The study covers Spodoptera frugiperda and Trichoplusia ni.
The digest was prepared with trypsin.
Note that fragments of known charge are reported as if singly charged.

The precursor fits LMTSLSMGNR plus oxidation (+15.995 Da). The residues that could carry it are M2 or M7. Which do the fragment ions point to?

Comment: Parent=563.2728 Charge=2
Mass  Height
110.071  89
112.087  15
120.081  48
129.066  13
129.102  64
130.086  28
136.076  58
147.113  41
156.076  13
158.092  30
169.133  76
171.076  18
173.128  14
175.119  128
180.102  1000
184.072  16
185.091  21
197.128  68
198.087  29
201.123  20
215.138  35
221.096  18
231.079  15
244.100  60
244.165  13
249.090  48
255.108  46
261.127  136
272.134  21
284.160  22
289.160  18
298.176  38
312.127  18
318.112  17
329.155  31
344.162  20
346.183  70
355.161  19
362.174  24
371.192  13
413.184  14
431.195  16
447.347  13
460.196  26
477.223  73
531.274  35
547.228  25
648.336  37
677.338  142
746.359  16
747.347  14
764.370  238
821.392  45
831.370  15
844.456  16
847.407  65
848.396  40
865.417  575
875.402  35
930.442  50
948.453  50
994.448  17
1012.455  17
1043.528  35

The site that agrees with y6 at 677.338, y7 at 764.370 and y8 at 865.417 is M2 and not M7. The answer is M2, corresponding to LM[+15.9949]TSLSMGNR.

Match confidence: 0.99
Peak labels: 865.417 y8, 764.370 y7, 677.338 y6, 261.127 b2, 175.119 y1, 477.223 y4, 346.183 y3, 197.128 b2-CH4SO, 847.407 y8-H2O, 948.453 y9-CH4SO, 249.090 internal M[+15.9949]T, 848.396 y8-NH3, 298.176 b3-CH4SO, 531.274 parent-CH4SO²⁺, 329.155 y3-NH3, 158.092 y1-NH3, 460.196 y4-NH3, 547.228 y5-NH3, 362.174 b3, 272.134 y2-NH3, 344.162 b3-H2O, 201.123 internal SL, 289.160 y2, 221.096 internal M[+15.9949]T-CO, 994.448 y9-H2O, 1012.455 y9, 431.195 b4-H2O, 746.359 y7-H2O, 231.079 internal M[+15.9949]T-H2O, 112.087 R-NH3 immonium, 747.347 y7-NH3, 173.128 internal SL-CO